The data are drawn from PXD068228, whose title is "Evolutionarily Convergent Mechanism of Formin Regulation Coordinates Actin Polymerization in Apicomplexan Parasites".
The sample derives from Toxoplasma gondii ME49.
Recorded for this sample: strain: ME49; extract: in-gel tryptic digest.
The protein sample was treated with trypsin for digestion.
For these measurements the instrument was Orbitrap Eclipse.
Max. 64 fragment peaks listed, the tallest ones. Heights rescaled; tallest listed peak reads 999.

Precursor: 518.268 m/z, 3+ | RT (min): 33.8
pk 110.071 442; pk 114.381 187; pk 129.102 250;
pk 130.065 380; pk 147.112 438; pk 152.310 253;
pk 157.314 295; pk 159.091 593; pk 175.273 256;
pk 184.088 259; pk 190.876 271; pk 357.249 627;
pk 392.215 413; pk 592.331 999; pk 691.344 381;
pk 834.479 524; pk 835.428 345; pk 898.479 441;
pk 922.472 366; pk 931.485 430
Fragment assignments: {"129.102": "y1-H2O", "147.112": "y1", "159.091": "immonium W", "392.215": "y4", "592.331": "y6", "835.428": "y8", "922.472": "y9"}
Top candidate: KSVASSASGWSLASSK, 90%
PTMs: none | Formula: C66H109N19O24 | Matched intensity: 42% | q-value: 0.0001 | Taxon: Toxoplasma gondii | Measured neutral mass: 1551.782 Da | Order taken from the database: K1-A7, G9-W10, S11-L12, A13-S15